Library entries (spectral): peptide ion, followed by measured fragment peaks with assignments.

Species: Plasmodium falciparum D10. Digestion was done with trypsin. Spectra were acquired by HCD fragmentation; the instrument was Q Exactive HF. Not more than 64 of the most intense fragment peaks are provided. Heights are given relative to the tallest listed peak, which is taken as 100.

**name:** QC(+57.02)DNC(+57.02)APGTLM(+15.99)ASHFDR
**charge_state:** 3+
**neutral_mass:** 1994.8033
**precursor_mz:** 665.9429
624.295/100.0 y11++,
732.343/94.3 y6,
227.091/83.8,
175.119/83.6 y1,
815.379/83.3 y7-CH4SO,
225.076/80.4,
209.081/67.1,
167.070/57.7,
1183.583/57.6 y11-CH4SO,
276.101/56.1,
661.306/54.0 y5,
272.069/51.4 b2-NH3,
592.298/51.3 y11-CH4SO++,
256.128/49.5 internal PGT,
879.378/47.7 y7,
574.272/36.6 y4,
220.589/36.4,
661.171/35.3 b5-NH3,
570.163/35.2,
177.054/35.0,
731.215/33.7,
437.215/33.3 y3,
928.464/32.8 y8-CH4SO,
238.118/32.6 internal PGT-H2O,
155.082/31.0,
1103.558/31.0,
501.139/30.3 b4-NH3,
1086.526/29.8 y10-CH4SO,
183.064/28.5,
244.072/24.9,
181.062/24.6,
1247.579/24.6 y11,
456.117/24.5,
292.128/23.4,
228.134/21.8,
1150.540/20.7 y10,
569.180/20.0,
146.092/19.8,
660.183/19.8 b5-H2O,
299.098/19.7,
338.182/19.5,
390.108/19.4 internal C(+57.02)DN,
243.089/18.7,
615.289/17.8 y11-H2O++,
220.616/17.6,
169.097/17.3,
992.460/16.9 y8,
195.065/16.8,
583.288/16.3,
290.146/16.2 y2,
660.329/15.6,
1004.480/14.7,
387.097/14.1 b3-NH3,
633.334/13.8,
230.077/13.6,
408.194/13.4,
275.080/13.3,
520.248/13.3,
204.080/13.2,
1151.520/12.8,
289.096/12.6 b2,
500.157/12.5 b4-H2O,
187.145/12.5,
506.252/12.2
Estimated probability: 99%

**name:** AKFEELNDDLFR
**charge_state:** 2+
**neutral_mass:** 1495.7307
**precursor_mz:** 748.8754
129.102/100.0,
1297.607/46.4 y10,
1150.539/27.0 y9,
1021.495/23.2 y8,
200.139/21.3 b2,
892.455/20.0 y7,
120.081/17.8 immonium F,
435.272/17.6 y3,
779.370/16.7 y6,
550.300/14.6 y4,
175.119/14.4 y1,
347.208/9.6 b3,
136.076/9.5,
277.118/8.8 internal FE,
567.183/7.5,
304.165/7.4,
220.328/7.1,
249.123/6.3 internal FE-CO,
220.301/6.1,
713.354/5.5 y11++,
329.198/5.4 b3-H2O,
169.097/5.1,
187.145/4.8,
241.084/4.8,
110.072/4.7,
147.113/4.7,
183.113/4.3 b2-NH3,
141.102/4.3,
665.326/4.1 y5,
1132.538/4.0 y9-H2O,
169.133/3.9,
406.161/3.8 internal FEE,
1003.482/3.7 y8-H2O,
197.129/3.5,
155.118/3.5,
215.140/3.4,
159.092/3.4,
322.186/3.4 y2,
762.352/3.1,
433.208/2.9,
305.161/2.9 y2-NH3,
130.086/2.9,
244.129/2.7,
261.157/2.7,
201.123/2.7,
1133.524/2.6,
183.065/2.6,
878.433/2.3,
115.087/2.2,
1280.580/2.2 y10-NH3,
231.149/2.1,
158.092/2.1 y1-NH3,
116.071/2.1,
233.164/2.0,
213.088/2.0,
183.149/2.0,
302.587/1.9,
731.243/1.9,
275.138/1.8,
244.092/1.8,
268.163/1.8,
107.050/1.8,
605.297/1.7 b5,
129.066/1.7
Estimated probability: 99%

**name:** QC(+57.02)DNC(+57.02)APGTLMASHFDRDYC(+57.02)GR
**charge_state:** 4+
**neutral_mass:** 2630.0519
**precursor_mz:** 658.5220
941.920/100.0 y16++,
1003.488/99.2,
1002.488/97.8,
660.349/88.2,
757.817/87.8 y12++,
214.119/69.8,
893.395/64.0 y15++,
758.417/59.8,
692.297/51.1 y11++,
943.398/46.2,
555.236/43.5 y4,
338.181/43.2,
887.460/40.9,
1102.555/39.0,
758.305/39.0,
814.356/37.4 y13++,
1071.440/36.5 y8-NH3,
215.101/34.9,
933.407/34.9 y16-NH3++,
344.145/33.5,
185.165/31.3,
187.107/28.4,
385.208/26.7,
602.328/26.2,
245.077/25.4,
354.179/24.9,
865.384/24.9 y14++ isotope,
256.130/24.4 internal PGT,
656.782/23.7 y10++,
232.141/22.6 y2,
218.095/22.5,
1101.557/22.5,
661.169/22.3 b5-NH3,
416.264/22.2,
570.156/21.6,
314.169/21.4,
864.875/21.4 y14++,
286.176/21.3,
272.071/21.0 b2-NH3,
828.353/19.5,
518.168/18.8 b4,
932.909/18.8 y16-H2O++,
587.188/18.5,
1216.583/17.9,
459.175/16.9,
186.124/16.5,
569.179/16.4,
501.142/16.1 b4-NH3,
500.156/15.8 b4-H2O,
884.878/15.8 y15-NH3++,
294.098/15.7,
678.196/15.6 b5,
642.344/15.4,
1054.413/14.9,
238.119/14.7 internal PGT-H2O,
330.130/14.3,
498.291/14.3,
558.242/14.2,
628.276/14.1 y16+++,
1103.545/14.1,
535.196/13.9,
731.222/13.7 b6-H2O,
225.099/13.6,
660.188/13.6 b5-H2O
Estimated probability: 99%